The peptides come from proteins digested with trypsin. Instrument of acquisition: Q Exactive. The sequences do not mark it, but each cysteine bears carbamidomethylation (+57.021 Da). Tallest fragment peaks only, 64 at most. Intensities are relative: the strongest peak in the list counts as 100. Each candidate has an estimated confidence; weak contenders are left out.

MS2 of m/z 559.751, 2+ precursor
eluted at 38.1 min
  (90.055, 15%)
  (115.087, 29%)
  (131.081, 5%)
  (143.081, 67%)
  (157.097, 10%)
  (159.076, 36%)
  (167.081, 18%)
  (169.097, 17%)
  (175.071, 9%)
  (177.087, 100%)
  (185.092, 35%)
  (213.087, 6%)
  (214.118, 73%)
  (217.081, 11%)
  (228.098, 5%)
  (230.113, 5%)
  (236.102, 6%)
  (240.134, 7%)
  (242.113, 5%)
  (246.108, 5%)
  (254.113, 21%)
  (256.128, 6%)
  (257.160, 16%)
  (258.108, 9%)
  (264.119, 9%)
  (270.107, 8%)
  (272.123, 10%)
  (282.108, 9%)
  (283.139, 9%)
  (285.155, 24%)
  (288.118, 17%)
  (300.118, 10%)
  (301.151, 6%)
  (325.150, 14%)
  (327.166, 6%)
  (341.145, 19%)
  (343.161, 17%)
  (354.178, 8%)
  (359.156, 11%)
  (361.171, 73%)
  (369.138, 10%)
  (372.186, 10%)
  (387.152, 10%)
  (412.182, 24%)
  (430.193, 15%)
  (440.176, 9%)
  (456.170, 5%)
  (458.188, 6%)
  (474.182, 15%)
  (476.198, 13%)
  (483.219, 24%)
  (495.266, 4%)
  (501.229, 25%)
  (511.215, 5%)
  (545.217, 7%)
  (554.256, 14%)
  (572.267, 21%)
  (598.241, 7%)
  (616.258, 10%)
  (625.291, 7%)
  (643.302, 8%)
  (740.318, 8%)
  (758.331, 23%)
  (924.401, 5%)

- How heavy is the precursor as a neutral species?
  1117.487 Da, found by subtracting 1.00728 from the m/z and multiplying the difference by 2.

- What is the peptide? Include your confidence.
  1) AAAASEAADPSSA (confident, 99%)

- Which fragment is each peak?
  177.087 = y2, 361.171 = y4, 214.118 = b3, 143.081 = b2, 159.076 = y2-H2O, 185.092 = internal PS, 115.087 = a2, 501.229 = b6, 285.155 = b4, 483.219 = b6-H2O, 758.331 = b9, 572.267 = b7, 254.113 = internal EAA-H2O, 167.081 = internal PS-H2O, 288.118 = internal ASE, 343.161 = y4-H2O, 257.160 = a4, 90.055 = y1, 554.256 = b7-H2O, 476.198 = y5, 359.156 = internal AASE, 217.081 = internal SE, 300.118 = internal DPS, 387.152 = internal EAAD, 272.123 = internal EAA, 157.097 = internal PS-CO, 372.186 = b5, 175.071 = internal SS, 282.108 = internal DPS-H2O, 258.108 = internal AAD, 264.119 = y3, 643.302 = b8, 740.318 = b9-H2O, 354.178 = b5-H2O, 270.107 = internal ASE-H2O, 625.291 = b8-H2O, 213.087 = internal DP, 458.188 = y5-H2O, 301.151 = internal AAAS, 230.113 = internal AAS, 924.401 = b11-H2O, 246.108 = y3-H2O

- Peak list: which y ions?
  y1, y2, y3, y4 and y5.

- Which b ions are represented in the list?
  b2, b3, b4, b5, b6, b7, b8 and b9.

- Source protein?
  50S ribosomal protein L15, chloroplastic (LOC104248610, A0A1U7YWT3, Nicotiana sylvestris), residues 255 to 267 (shared; other genes: 1).